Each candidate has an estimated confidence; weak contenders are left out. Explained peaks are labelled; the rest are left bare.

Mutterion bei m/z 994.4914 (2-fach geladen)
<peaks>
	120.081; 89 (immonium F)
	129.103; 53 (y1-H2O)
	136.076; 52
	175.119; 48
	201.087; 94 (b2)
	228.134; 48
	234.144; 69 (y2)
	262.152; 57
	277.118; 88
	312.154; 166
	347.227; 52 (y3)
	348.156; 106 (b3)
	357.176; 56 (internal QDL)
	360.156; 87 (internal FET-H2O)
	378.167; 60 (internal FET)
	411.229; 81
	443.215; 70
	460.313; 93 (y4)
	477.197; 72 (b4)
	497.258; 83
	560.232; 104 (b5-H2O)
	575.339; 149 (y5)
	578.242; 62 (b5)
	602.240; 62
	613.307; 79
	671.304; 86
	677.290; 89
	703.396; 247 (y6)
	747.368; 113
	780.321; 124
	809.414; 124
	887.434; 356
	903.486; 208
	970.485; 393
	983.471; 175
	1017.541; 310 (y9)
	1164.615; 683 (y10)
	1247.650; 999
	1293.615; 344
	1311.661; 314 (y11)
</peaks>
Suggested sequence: AEFETVM[Oxidation]FNTVQDLLSK
Conf.: secure, 99%
Molecular formula: C88H138N20O30S | Theoretical neutral mass: 1986.9608 Da | Error: +3.7 ppm | Explained intensity: 41%

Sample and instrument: Material from Polytomella sp. SAG 198.80 was analysed. Recorded for this sample: strain: SAG 198.80; material: cells; medium: HAP medium with acetate (1 gC/L); time: exponential growth phase. Digestion protease: trypsin. Measurements were performed with Q Exactive HF as the instrument.